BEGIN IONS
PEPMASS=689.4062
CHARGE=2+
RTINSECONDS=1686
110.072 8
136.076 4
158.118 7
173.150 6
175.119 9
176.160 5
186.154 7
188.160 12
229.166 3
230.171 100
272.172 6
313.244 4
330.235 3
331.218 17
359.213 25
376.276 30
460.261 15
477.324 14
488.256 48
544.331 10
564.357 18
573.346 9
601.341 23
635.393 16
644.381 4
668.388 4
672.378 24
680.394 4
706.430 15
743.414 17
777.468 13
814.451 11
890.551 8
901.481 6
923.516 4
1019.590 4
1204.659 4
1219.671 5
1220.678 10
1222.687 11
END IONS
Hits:
- [TMT6plex]-EEIAAASTK[TMT6plex], 0.99
Mods: a TMT 6/10/11-plex tag on the N-terminus and a TMT 6/10/11-plex tag on K9; Calculated mass: 1376.7917 Da; Error: +4.5 ppm; Matched intensity: 78%; Bonds covered: 8 of 8; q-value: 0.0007; Taxon: Mus musculus; Residues the ladder does not order: none
Explained peaks: 230.171: cleaved tag; 331.218: a(1); 359.213: b(1); 376.276: y(1); 460.261: a(2); 477.324: y(2); 488.256: b(2); 564.357: y(3); 573.346: a(3); 601.341: b(3); 635.393: y(4); 644.381: a(4); 672.378: b(4); 680.394: p-H2O++; 706.430: y(5); 743.414: b(5); 777.468: y(6); 814.451: b(6); 890.551: y(7); 901.481: b(7); 1019.590: y(8)

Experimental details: Organism of origin: Mus musculus. The sample: strain: C57BL/6 background; material: tibialis anterior muscle; health: mixed: healthy and Duchenne muscular dystrophy models; time: 80 weeks of age; multiplexed genotypes: wild type, mdx, mdx52 (3 mice each); fraction: IEF fraction 39. The digest was prepared with trypsin. The peptide ions were fragmented by HCD; the mass spectrometer was Q Exactive.